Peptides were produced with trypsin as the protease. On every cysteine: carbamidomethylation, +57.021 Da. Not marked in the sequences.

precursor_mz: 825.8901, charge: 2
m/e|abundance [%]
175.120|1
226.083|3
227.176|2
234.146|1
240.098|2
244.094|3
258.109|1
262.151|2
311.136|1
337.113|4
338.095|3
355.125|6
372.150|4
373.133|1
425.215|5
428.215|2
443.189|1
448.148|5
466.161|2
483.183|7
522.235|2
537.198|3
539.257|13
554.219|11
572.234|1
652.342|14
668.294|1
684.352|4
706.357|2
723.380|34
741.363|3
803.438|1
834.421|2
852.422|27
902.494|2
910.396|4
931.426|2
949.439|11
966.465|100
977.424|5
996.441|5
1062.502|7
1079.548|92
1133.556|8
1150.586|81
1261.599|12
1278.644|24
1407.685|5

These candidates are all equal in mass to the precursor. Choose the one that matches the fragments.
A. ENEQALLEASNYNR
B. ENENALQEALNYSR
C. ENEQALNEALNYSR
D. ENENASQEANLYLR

The answer is C.

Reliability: near certain, 99%
Identified fragments: y1 = 175.120, y2 = 262.151, y3 = 425.215, y4 = 539.257, y5 = 652.342, y6 = 723.380, y7 = 852.422, y8 = 966.465, y9 = 1079.548, y10 = 1150.586, y11 = 1278.644, y12 = 1407.685, b2 = 244.094, b3 = 373.133, b5 = 572.234, y4-NH3 = 522.235, y6-NH3 = 706.357, y8-NH3 = 949.439, y10-NH3 = 1133.556, b2-H2O = 226.083, b3-H2O = 355.125, b4-H2O = 483.183, b5-H2O = 554.219, b6-NH3 = 668.294, b8-H2O = 910.396, internal-EQ-H2O = 240.098, internal-EQ = 258.109, internal-NEQ = 372.150, internal-ALNE = 428.215, internal-NEQA = 443.189